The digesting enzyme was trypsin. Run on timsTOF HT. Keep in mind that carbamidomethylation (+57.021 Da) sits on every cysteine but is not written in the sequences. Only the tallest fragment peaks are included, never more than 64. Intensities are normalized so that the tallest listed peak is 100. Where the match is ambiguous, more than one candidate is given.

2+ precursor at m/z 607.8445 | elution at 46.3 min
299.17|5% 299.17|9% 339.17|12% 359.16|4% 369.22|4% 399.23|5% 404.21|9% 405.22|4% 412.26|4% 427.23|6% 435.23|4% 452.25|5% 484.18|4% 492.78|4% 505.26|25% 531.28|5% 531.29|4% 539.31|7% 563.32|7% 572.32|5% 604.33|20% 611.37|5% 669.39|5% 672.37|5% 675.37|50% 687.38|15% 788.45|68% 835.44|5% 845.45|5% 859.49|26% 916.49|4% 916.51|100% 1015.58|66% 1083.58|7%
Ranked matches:
  AQVGALAVTGAEK 99%
Chemical formula: C52H91N15O18 | Mass error: +6.4 ppm | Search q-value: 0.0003 | Measured neutral mass: 1213.674 Da
Fragment annotation:
916.51 → y10
788.45 → y8
1015.58 → y11
675.37 → y7
859.49 → y9
505.26 → y5
604.33 → y6
339.17 → b4-NH3
404.21 → y4
563.32 → y12-H2O²⁺
427.23 → b5
299.17 → b3
399.23 → a5
572.32 → y12²⁺